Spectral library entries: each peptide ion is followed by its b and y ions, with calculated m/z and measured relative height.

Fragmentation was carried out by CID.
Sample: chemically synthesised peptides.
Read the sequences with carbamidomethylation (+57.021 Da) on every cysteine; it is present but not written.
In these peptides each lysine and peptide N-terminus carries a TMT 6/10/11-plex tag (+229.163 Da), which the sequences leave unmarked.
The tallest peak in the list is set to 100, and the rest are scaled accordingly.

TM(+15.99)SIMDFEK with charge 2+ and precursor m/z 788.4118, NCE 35
331.218 8 b(1)
376.276 24 y(1)
478.253 2 b(2)
505.318 8 y(2)
506.273 2 y(6)++
549.789 1 y(7)++
565.285 2 b(3)
652.387 100 y(3)
678.369 7 b(4)
767.414 13 y(4)
809.410 4 b(5)
898.454 11 y(5)
924.437 51 b(6)
1011.538 4 y(6)
1071.505 3 b(7)
1098.570 6 y(7)
1200.548 11 b(8)
1245.606 5 y(8)

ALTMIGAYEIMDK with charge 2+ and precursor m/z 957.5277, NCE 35
301.207 12 b(1)
376.276 56 y(1)
414.291 21 b(2)
491.303 11 y(2)
514.270 2 y(6)++
515.339 31 b(3)
622.343 23 y(3)
646.380 57 b(4)
735.427 26 y(4)
759.464 66 b(5)
816.485 22 b(6)
864.470 20 y(5)
887.522 32 b(7)
1027.533 32 y(6)
1050.586 18 b(8)
1098.570 19 y(7)
1155.592 100 y(8)
1179.628 28 b(9)
1268.676 41 y(9)
1292.712 20 b(10)
1399.716 27 y(10)
1423.753 11 b(11)
1500.764 27 y(11)
1538.780 65 b(12)
1613.848 13 y(12)

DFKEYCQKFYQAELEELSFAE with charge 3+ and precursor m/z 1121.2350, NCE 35
345.197 6 b(1)
489.787 6 b(4)++
893.992 25 b(8)++
966.993 19 y(14)++
1049.058 69 b(10)++
1066.494 19 y(9)
1148.606 38 b(12)++
1213.127 88 b(13)++
1269.669 69 b(14)++
1334.190 81 b(15)++
1398.712 100 b(16)++
1455.254 75 b(17)++
1498.770 31 b(18)++
1509.254 19 y(20)++

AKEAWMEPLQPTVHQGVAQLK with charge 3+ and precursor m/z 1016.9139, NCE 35
329.736 1 b(2)++
344.731 2 y(4)++
376.276 13 y(1)
394.258 2 b(3)++
429.776 1 b(4)++
486.806 3 y(7)++
489.360 8 y(2)
522.816 4 b(5)++
555.335 5 y(8)++
588.336 12 b(6)++
604.869 4 y(9)++
617.418 11 y(3)
652.857 35 b(7)++
655.393 3 y(10)++
658.465 3 b(2)
688.456 26 y(4)
701.384 14 b(8)++
703.919 36 y(11)++
757.926 18 b(9)++
787.524 11 y(5)
821.955 100 b(10)++
824.491 1 y(13)++
844.545 49 y(6)
858.545 8 b(4)
870.481 6 b(11)++
873.017 49 y(14)++
921.005 10 b(12)++
937.539 7 y(15)++
970.539 12 b(13)++
972.604 50 y(7)
1003.059 7 y(16)++
1039.069 19 b(14)++
1044.624 9 b(5)
1096.098 4 y(17)++
1103.098 34 b(15)++
1109.663 42 y(8)
1131.609 18 b(16)++
1175.665 10 b(6)
1181.143 15 b(17)++
1208.731 7 y(9)
1216.662 13 b(18)++
1280.691 15 b(19)++
1304.707 51 b(7)
1309.779 5 y(10)
1337.233 18 b(20)++
1374.767 3 y(20)++
1401.760 4 b(8)
1406.832 51 y(11)
1514.844 11 b(9)
1534.890 1 y(12)
1642.903 29 b(10)
1745.027 4 y(14)
1841.003 1 b(12)
1940.072 4 b(13)

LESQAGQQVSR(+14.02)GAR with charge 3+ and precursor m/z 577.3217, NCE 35
175.119 5 y(1)
246.156 2 y(2)
303.178 8 y(3)
330.201 3 y(6)++
343.254 7 b(1)
394.230 1 y(7)++
458.260 4 y(8)++
472.297 24 b(2)
473.294 7 y(4)
486.770 4 y(9)++
522.289 5 y(10)++
559.329 28 b(3)
560.326 6 y(5)
586.318 4 y(11)++
659.395 5 y(6)
687.387 34 b(4)
694.355 27 y(13)++
714.394 9 b(11)++
742.905 9 b(12)++
758.425 22 b(5)
778.423 73 b(13)++
787.453 100 y(7)
815.446 12 b(6)
915.512 1 y(8)
943.505 7 b(7)
1071.563 3 b(8)
1170.632 1 b(9)
1171.629 1 y(11)

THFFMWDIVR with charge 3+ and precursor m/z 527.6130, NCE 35
175.119 6 y(1)
234.642 6 b(2)++
274.187 4 y(2)
308.176 68 b(3)++
331.218 3 b(1)
344.692 3 y(5)++
381.710 96 b(4)++
387.271 23 y(3)
410.213 6 y(6)++
447.231 24 b(5)++
468.277 91 b(2)
483.747 6 y(7)++
502.298 46 y(4)
540.270 4 b(6)++
557.281 9 y(8)++
597.784 48 b(7)++
615.345 39 b(3)
654.326 8 b(8)++
688.378 100 y(5)
703.860 3 b(9)++
762.414 15 b(4)
819.418 79 y(6)
893.454 13 b(5)
966.487 24 y(7)
1113.555 1 y(8)

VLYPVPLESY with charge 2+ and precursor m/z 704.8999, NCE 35
269.113 5 y(2)
329.239 1 b(1)
398.156 2 y(3)
442.323 7 b(2)
608.293 100 y(5)
801.507 86 b(5)
804.414 16 y(7)
967.477 9 y(8)
1011.644 10 b(7)
1080.561 1 y(9)
1140.687 13 b(8)

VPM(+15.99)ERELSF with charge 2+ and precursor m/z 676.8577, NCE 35
253.118 3 y(2)
329.239 88 b(1)
429.739 5 b(5)++
494.260 8 b(6)++
495.245 3 y(4)
512.742 9 y(8)++
550.802 7 b(7)++
573.327 4 b(3)
594.318 33 b(8)++
651.346 22 y(5)
702.369 10 b(4)
780.389 2 y(6)
858.471 1 b(5)
927.424 1 y(7)
1024.477 100 y(8)
1100.597 2 b(7)

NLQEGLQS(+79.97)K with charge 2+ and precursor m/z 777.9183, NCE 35
344.213 23 b(1)
376.276 58 y(1)
457.297 27 b(2)
543.274 9 y(2)
549.773 1 y(7)++
585.356 38 b(3)
606.315 3 y(8)++
671.333 3 y(3)
714.398 100 b(4)
771.420 2 b(5)
784.417 2 y(4)
841.438 40 y(5)
884.504 34 b(6)
970.481 3 y(6)
1012.562 35 b(7)
1098.539 2 y(7)
1179.561 2 b(8)
1211.623 8 y(8)

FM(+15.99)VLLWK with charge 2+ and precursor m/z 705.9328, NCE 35
376.276 49 y(1)
377.239 33 b(1)
444.299 2 y(5)++
524.274 15 b(2)
562.355 79 y(2)
623.342 18 b(3)
675.439 100 y(3)
736.427 25 b(4)
788.523 47 y(4)
849.511 36 b(5)
887.592 22 y(5)
1034.627 16 y(6)
1035.590 19 b(6)

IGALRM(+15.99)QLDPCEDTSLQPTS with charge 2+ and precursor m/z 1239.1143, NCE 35
400.276 1 b(2)
432.209 1 y(4)
545.293 2 y(5)
584.397 2 b(4)
733.373 4 y(7)
740.498 3 b(5)
815.418 3 b(12)++
872.932 12 b(13)++
887.533 1 b(6)
923.455 2 b(14)++
966.971 3 b(15)++
977.442 1 y(9)
1015.592 5 b(7)
1023.513 10 b(16)++
1067.991 1 y(19)++
1087.543 100 b(17)++
1128.676 9 b(8)
1136.069 1 b(18)++
1137.473 2 y(10)
1186.593 20 b(19)++
1243.703 50 b(9)
1340.756 1 b(10)
1349.553 2 y(12)
1462.637 1 y(13)
1500.786 1 b(11)
1629.829 4 b(12)
1744.856 12 b(13)
1845.904 2 b(14)